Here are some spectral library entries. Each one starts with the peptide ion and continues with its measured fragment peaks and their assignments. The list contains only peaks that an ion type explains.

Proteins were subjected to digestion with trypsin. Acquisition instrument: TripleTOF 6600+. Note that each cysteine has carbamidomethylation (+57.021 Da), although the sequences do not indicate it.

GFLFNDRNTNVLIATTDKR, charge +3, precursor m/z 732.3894
120.081 <14%> [imm F] 205.097 <21%> [b2] 303.213 <28%> [y2]
519.293 <14%> [y4] 590.282 <14%> [b10 2+] 691.370 <100%> [y6]
804.454 <85%> [y7] 865.959 <21%> [y15 2+] 917.539 <78%> [y8]
939.494 <21%> [y16 2+] 1391.699 <35%> [b12]
Match confidence: near certain, 99%